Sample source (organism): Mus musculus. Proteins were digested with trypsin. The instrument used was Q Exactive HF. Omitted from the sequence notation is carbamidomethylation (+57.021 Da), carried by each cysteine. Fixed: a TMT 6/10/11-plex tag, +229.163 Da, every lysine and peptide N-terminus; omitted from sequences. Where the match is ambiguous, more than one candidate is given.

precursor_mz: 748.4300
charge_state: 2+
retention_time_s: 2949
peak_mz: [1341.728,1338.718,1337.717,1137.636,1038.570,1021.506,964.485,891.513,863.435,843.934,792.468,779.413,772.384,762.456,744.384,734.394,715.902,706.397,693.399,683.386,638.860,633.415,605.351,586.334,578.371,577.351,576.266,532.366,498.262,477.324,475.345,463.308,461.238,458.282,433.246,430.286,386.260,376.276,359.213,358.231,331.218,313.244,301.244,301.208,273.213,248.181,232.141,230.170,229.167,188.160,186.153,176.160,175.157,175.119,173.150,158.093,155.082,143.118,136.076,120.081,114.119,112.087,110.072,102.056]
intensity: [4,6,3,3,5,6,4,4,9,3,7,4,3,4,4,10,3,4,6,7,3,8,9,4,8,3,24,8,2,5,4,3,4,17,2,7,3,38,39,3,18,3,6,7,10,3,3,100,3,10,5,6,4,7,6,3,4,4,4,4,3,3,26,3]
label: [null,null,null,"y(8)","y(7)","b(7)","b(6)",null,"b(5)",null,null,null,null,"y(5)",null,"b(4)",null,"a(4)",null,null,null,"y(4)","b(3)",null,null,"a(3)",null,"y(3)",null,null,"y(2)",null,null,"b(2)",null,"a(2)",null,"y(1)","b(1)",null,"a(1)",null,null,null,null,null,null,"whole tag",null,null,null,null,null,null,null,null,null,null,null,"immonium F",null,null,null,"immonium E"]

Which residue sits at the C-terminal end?
It is lysine (K).

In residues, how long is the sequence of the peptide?
It contains 9 residues.

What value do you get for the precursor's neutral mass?
It is 1494.845 Da, since (m/z − 1.00728) × 2 gives that value.

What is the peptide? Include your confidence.
EVFEETGVK
Confidence: 99%

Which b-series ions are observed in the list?
b1, b2, b3, b4, b5, b6 and b7.